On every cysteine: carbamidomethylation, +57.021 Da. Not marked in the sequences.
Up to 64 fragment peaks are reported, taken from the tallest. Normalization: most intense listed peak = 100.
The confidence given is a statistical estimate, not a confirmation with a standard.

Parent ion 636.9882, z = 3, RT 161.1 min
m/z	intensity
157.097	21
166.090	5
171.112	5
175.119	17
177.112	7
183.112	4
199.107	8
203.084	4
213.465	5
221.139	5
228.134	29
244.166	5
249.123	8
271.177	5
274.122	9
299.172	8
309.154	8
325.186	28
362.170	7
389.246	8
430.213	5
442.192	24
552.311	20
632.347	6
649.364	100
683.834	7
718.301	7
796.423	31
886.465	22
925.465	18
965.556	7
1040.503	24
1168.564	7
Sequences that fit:
* GVAAMLPTQDEFPYTIR (prob. 99%)
Intensity explained: 84% | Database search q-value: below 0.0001 | Stretches of unproven order: G1-V2, P7-T8, T15-I16
Ions assigned: b2 = 157.097, int. VA = 171.112, y1 = 175.119, int. PT = 199.107, int. AM = 203.084, b3 = 228.134, y2-17 = 271.177, int. AAM = 274.122, b4 = 299.172, y5^2 = 325.186, int. PYT = 362.170, y3 = 389.246, b5 = 430.213, int. PTQD = 442.192, y4 = 552.311, y5-17 = 632.347, y5 = 649.364, y11^2 = 683.834, int. PTQDEF = 718.301, y6 = 796.423, y7 = 925.465, y8 = 1040.503, y9 = 1168.564

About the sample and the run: The sample derives from Pseudomonas aeruginosa PAO1. Experimental condition: material: cells; medium: M9 minimal medium; time: 16 h (mid-log phase). Proteolysis was carried out with trypsin. Recorded on Q Exactive.